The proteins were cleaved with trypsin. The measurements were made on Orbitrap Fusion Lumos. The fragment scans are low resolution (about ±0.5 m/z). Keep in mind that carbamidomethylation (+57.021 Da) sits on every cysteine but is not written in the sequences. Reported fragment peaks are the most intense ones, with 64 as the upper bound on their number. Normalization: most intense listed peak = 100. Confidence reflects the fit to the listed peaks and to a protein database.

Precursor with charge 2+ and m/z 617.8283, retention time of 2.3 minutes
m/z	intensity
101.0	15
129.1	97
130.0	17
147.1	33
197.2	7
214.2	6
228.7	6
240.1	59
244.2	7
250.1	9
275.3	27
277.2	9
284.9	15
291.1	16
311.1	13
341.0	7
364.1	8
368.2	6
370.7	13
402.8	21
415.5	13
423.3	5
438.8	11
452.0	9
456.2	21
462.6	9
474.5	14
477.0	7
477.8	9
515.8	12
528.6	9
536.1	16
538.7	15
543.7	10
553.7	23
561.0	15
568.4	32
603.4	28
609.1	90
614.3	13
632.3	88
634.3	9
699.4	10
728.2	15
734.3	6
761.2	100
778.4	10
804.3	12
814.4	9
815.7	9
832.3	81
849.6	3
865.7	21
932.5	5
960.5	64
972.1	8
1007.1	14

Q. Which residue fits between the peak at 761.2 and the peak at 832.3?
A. The gap is 71.1, which matches alanine (A), residue mass 71.0.

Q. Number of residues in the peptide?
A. 10 residues.

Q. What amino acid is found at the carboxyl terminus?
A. It is lysine (K).

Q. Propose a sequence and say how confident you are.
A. {"VNRFDEAQKK": "confident, 99%"}

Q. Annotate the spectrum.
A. {"147.1": "y1", "275.3": "y2", "474.5": "y4", "603.4": "y5", "568.4": "y9^2", "214.2": "b2", "632.3": "b5", "761.2": "b6", "832.3": "b7", "960.5": "b8", "129.1": "y1-18", "197.2": "b2-17", "614.3": "b5-18", "814.4": "b7-18", "932.5": "a8", "609.1": "precursor-18^2"}

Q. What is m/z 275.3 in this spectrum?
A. m/z: 275.3 | Ion: y2 | Description: the last 2 residues (KK), charge 1+

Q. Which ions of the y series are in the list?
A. y1, y2, y4, y5 and y9.

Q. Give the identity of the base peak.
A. m/z 761.2 corresponds to b6, i.e. the first 6 residues (VNRFDE), charge 1+.